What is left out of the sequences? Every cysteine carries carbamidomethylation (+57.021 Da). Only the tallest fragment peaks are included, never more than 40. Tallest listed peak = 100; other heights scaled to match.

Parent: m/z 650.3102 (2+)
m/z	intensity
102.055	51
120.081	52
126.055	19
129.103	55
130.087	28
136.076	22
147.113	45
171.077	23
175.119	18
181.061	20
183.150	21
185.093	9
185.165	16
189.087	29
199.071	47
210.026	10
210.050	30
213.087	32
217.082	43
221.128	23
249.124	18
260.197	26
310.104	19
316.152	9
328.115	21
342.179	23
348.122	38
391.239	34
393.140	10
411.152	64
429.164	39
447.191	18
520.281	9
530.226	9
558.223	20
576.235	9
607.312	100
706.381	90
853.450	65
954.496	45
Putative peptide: ESETFVSEMIK (firm, 99%)
Formula: C56H90N12O21S
Precursor error: -0.4 ppm
Bonds covered: 9 of 10
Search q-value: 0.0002
Protein match: S1 RNA-binding domain-containing protein (CD630_01450, Q18CN4)
Taxon: Clostridioides difficile
Measured neutral mass: 1298.606 Da
Assigned peaks:
102.055	51	a(1)
120.081	52	immonium F
126.055	19	n/a
129.103	55	y(1)-H2O
130.087	28	y(1)-NH3
136.076	22	n/a
147.113	45	y(1)
171.077	23	n/a
175.119	18	n/a
181.061	20	n/a
183.150	21	n/a
185.093	9	n/a
185.165	16	n/a
189.087	29	a(2)
199.071	47	b(2)-H2O
210.026	10	n/a
210.050	30	n/a
213.087	32	n/a
217.082	43	b(2)
221.128	23	int TF-CO
249.124	18	int TF
260.197	26	y(2)
310.104	19	n/a
316.152	9	int VSE
328.115	21	b(3)-H2O
342.179	23	n/a
348.122	38	int SEM
391.239	34	y(3)
393.140	10	n/a
411.152	64	n/a
429.164	39	b(4)-H2O
447.191	18	int VSEM
520.281	9	y(4)
530.226	9	n/a
558.223	20	n/a
576.235	9	b(5)-H2O
607.312	100	y(5)
706.381	90	y(6)
853.450	65	y(7)
954.496	45	y(8)

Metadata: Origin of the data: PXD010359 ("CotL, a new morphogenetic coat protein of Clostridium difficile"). The sample derives from Clostridioides difficile 630. Conditions of this sample: strain: 630; material: spores; extract: total spore proteins, urea 8 M. Enzyme used for proteolysis: trypsin. MS instrument: Q Exactive HF | fragmentation: HCD.